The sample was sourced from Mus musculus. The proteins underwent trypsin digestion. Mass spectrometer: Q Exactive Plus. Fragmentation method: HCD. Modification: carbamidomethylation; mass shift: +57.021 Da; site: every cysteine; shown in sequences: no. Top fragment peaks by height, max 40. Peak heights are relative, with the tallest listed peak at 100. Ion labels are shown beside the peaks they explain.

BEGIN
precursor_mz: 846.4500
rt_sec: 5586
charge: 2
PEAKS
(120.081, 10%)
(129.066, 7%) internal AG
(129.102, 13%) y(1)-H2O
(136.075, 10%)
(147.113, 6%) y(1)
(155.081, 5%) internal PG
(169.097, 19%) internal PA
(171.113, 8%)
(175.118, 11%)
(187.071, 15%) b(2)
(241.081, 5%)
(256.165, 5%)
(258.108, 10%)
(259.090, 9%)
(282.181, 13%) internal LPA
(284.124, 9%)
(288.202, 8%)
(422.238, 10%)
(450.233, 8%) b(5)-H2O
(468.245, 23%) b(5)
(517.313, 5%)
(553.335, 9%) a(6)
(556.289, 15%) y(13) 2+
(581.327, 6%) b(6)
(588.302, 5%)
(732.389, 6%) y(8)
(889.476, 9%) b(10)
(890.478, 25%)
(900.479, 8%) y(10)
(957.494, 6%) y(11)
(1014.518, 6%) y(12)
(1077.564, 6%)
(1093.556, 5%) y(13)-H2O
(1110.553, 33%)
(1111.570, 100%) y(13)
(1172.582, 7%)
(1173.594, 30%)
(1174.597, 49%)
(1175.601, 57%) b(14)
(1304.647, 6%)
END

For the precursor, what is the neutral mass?
(m/z − 1.00728) × 2 = 1690.885 Da.

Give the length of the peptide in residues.
19 residues.

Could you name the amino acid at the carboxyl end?
K = lysine.

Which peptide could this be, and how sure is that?
ADLPALPGGPAGGTGELAK - firm, 99%

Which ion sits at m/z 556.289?
The signal at m/z 556.289 corresponds to y(13) 2+, namely the last 13 residues (PGGPAGGTGELAK), charge 2+.

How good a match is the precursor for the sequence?
Against the calculated m/z of 846.4518, the error is -2.1 ppm.